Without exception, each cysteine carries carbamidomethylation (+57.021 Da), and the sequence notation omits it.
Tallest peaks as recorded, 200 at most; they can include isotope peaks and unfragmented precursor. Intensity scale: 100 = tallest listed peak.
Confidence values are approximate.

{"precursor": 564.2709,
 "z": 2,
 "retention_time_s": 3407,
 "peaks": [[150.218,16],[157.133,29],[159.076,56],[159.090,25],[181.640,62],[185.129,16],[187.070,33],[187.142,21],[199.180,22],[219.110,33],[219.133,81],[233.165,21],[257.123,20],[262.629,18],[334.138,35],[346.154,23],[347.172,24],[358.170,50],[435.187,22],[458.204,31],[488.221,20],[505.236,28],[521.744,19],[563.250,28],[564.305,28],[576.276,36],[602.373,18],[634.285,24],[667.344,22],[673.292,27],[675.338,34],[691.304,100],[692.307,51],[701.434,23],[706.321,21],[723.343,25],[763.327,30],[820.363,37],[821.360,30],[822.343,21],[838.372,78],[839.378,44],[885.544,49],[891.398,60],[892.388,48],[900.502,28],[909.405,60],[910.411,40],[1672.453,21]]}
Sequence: DAFTQQFAIS 99%
Modifications: none
Precursor error: -2.0 ppm
Matched intensity: 61%
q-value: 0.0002
Specificity: one end was not made by the enzyme
Order not shown by the fragments: D1-A2, I9-S10
Explained peaks:
157.133	int. AI-CO
159.076	a2
185.129	int. AI
187.070	b2
219.110	int. AF
219.133	y2
257.123	int. QQ
334.138	b3
347.172	int. QFA
358.170	int. TQQ
435.187	b4
505.236	int. FTQQ
673.292	b6-H2O
675.338	y6-H2O
691.304	b6
692.307	b6 isotope
820.363	b7-H2O
821.360	b7-H2O isotope
838.372	b7
839.378	b7 isotope
891.398	b8-H2O
892.388	b8-NH3
909.405	b8
910.411	b8 isotope

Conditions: Material from Saccharomyces cerevisiae was analysed. Cleavage enzyme: trypsin. Fragmentation: HCD; instrument: Orbitrap Eclipse.